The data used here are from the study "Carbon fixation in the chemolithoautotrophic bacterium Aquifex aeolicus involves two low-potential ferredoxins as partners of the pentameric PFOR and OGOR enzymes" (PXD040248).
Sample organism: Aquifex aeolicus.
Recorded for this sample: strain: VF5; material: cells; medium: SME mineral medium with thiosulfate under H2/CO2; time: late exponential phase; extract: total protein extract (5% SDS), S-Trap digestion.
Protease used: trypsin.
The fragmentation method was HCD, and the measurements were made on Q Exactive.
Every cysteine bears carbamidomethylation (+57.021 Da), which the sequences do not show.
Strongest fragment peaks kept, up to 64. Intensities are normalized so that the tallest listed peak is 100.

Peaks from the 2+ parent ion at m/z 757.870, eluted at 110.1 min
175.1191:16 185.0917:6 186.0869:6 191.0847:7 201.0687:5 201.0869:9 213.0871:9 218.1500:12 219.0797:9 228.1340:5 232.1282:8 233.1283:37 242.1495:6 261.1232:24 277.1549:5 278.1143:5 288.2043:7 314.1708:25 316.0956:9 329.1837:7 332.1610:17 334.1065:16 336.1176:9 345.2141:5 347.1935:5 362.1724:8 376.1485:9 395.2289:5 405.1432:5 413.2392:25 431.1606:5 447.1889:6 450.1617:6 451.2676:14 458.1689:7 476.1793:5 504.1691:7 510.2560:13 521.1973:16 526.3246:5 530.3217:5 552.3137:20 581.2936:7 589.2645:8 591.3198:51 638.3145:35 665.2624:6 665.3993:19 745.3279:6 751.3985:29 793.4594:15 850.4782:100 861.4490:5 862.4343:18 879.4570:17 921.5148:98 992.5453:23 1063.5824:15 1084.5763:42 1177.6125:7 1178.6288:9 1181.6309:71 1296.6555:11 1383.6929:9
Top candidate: MSDPYAGQLTYIR - 0.99
Monoisotopic mass: 1513.7235 Da | Share of listed intensity explained: 64% | Backbone bonds with an ion: 12 of 12 | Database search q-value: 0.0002 | Species: Aquifex aeolicus | Peptide ends: one end was not made by the enzyme | Residues whose order the peaks leave open: none
Peak annotations:
175.1191 16 y(1)+
185.0917 6 int(DP-CO)
186.0869 6 int(GQ)
191.0847 7 a(2)+
201.0687 5 b(2)-H2O+
201.0869 9 ?
213.0871 9 int(DP)
218.1500 12 ?
219.0797 9 b(2)+
228.1340 5 ?
232.1282 8 ?
233.1283 37 int(PY-CO)
242.1495 6 int(QL)
261.1232 24 int(PY)
277.1549 5 int(YI)
278.1143 5 ?
288.2043 7 y(2)+
314.1708 25 ?
316.0956 9 b(3)-H2O+
329.1837 7 ?
332.1610 17 int(PYA)
334.1065 16 b(3)+
336.1176 9 ?
345.2141 5 ?
347.1935 5 ?
362.1724 8 ?
376.1485 9 int(DPY)
395.2289 5 ?
405.1432 5 ?
413.2392 25 ?
431.1606 5 b(4)+
447.1889 6 int(DPYA)
450.1617 6 ?
451.2676 14 y(3)+
458.1689 7 ?
476.1793 5 ?
504.1691 7 ?
510.2560 13 ?
521.1973 16 ?
526.3246 5 ?
530.3217 5 ?
552.3137 20 y(4)+
581.2936 7 ?
589.2645 8 ?
591.3198 51 y(10)++
638.3145 35 ?
665.2624 6 b(6)+
665.3993 19 y(5)+
745.3279 6 ?
751.3985 29 ?
793.4594 15 y(6)+
850.4782 100 y(7)+
861.4490 5 ?
862.4343 18 ?
879.4570 17 ?
921.5148 98 y(8)+
992.5453 23 ?
1063.5824 15 ?
1084.5763 42 y(9)+
1177.6125 7 ?
1178.6288 9 ?
1181.6309 71 y(10)+
1296.6555 11 y(11)+
1383.6929 9 y(12)+